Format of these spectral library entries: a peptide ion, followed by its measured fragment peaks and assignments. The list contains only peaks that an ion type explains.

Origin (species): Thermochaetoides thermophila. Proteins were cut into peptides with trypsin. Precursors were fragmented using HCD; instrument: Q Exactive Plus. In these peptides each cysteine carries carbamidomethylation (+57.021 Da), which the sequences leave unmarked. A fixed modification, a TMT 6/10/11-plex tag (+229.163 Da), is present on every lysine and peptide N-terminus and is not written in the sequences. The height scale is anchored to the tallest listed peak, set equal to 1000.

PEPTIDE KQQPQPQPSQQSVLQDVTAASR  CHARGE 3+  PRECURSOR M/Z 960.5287
175.118 [86] = y1
226.117 [184] = internal QP
230.169 [197] = tag ion
245.125 [63] = y2-17
313.149 [66] = internal QPS
422.275 [330] = b3^2
505.271 [111] = y5
528.242 [70] = internal PSQQS
534.830 [1000] = b5^2
583.360 [85] = b6^2
587.425 [119] = b1
604.340 [256] = y6
647.385 [821] = b7^2
715.483 [94] = b2
719.367 [199] = y7
785.399 [64] = y15-17^2
785.902 [80] = y15-17^2 M+1
793.913 [158] = y15^2
815.549 [66] = a3
843.544 [350] = b3
847.425 [238] = y8
857.944 [66] = y16^2
867.493 [63] = b11^2
906.466 [71] = y17^2
906.965 [141] = y17^2 M+1
911.003 [118] = b12^2
952.028 [93] = b13-17^2
954.855 [153] = p-17^3
1059.572 [119] = y10
1068.652 [535] = b5
1146.605 [286] = y11
1274.663 [159] = y12
1293.767 [205] = b7
1402.719 [75] = y13
1586.810 [362] = y15
Confidence: confident